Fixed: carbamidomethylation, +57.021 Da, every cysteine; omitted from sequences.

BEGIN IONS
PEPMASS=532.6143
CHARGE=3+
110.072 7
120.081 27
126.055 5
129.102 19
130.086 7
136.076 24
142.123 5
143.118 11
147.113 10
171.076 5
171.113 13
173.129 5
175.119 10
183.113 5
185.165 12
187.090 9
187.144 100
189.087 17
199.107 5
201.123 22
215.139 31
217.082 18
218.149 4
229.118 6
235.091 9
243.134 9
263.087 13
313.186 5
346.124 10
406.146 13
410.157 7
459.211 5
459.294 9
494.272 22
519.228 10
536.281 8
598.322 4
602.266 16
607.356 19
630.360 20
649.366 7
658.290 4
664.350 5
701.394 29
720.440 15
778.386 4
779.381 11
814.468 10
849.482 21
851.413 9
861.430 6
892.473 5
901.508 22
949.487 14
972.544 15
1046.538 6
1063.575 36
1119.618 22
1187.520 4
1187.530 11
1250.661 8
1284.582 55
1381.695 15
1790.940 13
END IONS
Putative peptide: TIMMFASIAGNPSKK (firm)
Modifications: none; Formula: C70H118N18O20S2; Bond coverage: 10 of 14; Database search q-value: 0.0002; Protein: LDLR chaperone MESD (NEMVEDRAFT_v1g194639, A7SXU8); Observed mass: 1594.821 Da; Residues the ladder does not order: T1-I2, G10-N11, P12-K14
Peaks accounted for: 120.081: imm(F), 129.102: y1-H2O, 130.086: y1-NH3, 147.113: y1, 187.144: a2, 215.139: b2, 313.186: internal-PSK, 410.157: internal-MMF, 459.211: b4-H2O, 459.294: y4, 630.360: y6, 701.394: y7, 814.468: y8, 901.508: y9, 972.544: y10, 1119.618: y11, 1250.661: y12, 1381.695: y13

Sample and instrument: The specimen is from Nematostella vectensis. The peptides result from digestion with trypsin. Data were collected on Q Exactive. The software merged each recognised isotope cluster into one peak at charge 1.